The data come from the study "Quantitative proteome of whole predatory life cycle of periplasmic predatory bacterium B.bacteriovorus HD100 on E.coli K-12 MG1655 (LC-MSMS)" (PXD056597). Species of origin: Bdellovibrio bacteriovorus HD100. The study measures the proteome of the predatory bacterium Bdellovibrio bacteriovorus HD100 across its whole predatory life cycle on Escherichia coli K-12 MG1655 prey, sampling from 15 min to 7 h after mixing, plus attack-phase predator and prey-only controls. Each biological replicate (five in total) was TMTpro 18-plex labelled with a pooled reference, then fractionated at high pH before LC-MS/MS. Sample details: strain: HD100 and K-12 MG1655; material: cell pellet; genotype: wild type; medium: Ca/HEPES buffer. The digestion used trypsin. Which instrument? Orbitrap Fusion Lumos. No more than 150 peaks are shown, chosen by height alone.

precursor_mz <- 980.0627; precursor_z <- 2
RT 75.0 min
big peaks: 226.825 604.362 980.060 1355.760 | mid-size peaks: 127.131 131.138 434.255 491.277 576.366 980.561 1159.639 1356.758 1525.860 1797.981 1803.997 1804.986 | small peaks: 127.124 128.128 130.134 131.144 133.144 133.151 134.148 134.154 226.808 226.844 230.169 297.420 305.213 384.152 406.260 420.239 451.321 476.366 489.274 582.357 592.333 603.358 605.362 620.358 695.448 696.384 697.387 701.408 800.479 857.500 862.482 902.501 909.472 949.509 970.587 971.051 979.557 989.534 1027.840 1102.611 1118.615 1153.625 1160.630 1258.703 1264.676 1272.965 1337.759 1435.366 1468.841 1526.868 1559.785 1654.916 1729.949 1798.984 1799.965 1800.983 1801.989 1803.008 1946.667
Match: (tmtpro)-EGIPVGISSGAAISAGLR (confidence 90%)
Modifications: a TMTpro tag on the N-terminus
Chemical formula: C79[13C]7H148N22[15N]2O27
Monoisotopic mass: 1958.1121 Da
Precursor mass error: -0.7 ppm
Intensity explained: 70%
Bonds covered: 8 of 17
Protein: cysteine synthase (Bd1710, Q6MMC6)
Precursor neutral mass: 1958.111 Da
Peak labels: 127.124 reporter ion | 127.131 reporter ion | 128.128 reporter ion | 130.134 reporter ion | 131.138 reporter ion | 131.144 reporter ion | 133.144 reporter ion | 133.151 reporter ion | 134.148 reporter ion | 134.154 reporter ion | 305.213 tag ion | 406.260 a1 | 434.255 b1 | 491.277 b2 | 576.366 a3 | 604.362 b3 | 605.362 b3 13C | 701.408 b4 | 800.479 b5 | 857.500 b6 | 902.501 y10 | 970.587 b7 | 971.051 precursor-H2O++ | 980.060 precursor++ | 980.561 precursor++ 13C | 989.534 y11 | 1102.611 y12 | 1159.639 y13 | 1258.703 y14 | 1337.759 y15-H2O | 1355.760 y15 | 1356.758 y15 13C | 1468.841 y16 | 1525.860 y17 | 1526.868 y17 13C